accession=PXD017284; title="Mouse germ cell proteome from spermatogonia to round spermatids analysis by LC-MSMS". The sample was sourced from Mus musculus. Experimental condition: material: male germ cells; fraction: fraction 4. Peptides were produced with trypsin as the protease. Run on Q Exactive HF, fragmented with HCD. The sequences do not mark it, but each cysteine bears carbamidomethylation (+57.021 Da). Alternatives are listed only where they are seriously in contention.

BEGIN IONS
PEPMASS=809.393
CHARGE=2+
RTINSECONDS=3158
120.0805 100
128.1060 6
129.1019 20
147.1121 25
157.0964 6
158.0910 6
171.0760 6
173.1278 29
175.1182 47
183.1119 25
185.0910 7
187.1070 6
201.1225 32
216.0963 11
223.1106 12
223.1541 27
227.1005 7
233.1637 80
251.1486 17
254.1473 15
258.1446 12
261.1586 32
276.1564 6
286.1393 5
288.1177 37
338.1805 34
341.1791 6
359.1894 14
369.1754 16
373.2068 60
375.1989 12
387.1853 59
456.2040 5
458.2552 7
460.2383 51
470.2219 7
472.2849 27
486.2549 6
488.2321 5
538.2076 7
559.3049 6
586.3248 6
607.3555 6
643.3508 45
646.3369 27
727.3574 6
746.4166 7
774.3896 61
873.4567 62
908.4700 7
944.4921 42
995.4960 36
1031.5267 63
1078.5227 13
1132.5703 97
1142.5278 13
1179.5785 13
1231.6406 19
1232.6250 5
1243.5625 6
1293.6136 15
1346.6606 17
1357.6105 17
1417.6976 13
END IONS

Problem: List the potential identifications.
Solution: FLNTM(ox)SVYSVSPEK
Match confidence: high, 99%

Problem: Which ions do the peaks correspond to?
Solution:
147.1121 → y(1)
276.1564 → y(2)
373.2068 → y(3)
460.2383 → y(4)
559.3049 → y(5)
646.3369 → y(6)
908.4700 → y(8)
995.4960 → y(9)
1142.5278 → y(10)
1243.5625 → y(11)
1357.6105 → y(12)
261.1586 → b(2)
375.1989 → b(3)
129.1019 → y(1)-H2O
258.1446 → y(2)-H2O
1179.5785 → y(11)-CH4SO
233.1637 → a(2)
120.0805 → F immonium
Probably co-isolated: VTADVTSAVMGNPVTR, 2+, precursor 809.41. Ions: y(1) 175.1182, b(2) 201.1225, b(4) 387.1853, y(4) 472.2849, b(5) 486.2549, y(5) 586.3248, y(6) 643.3508, y(7) 774.3896, y(8) 873.4567, y(9) 944.4921, y(10) 1031.5267, y(11) 1132.5703, y(12) 1231.6406, y(13) 1346.6606, y(14) 1417.6976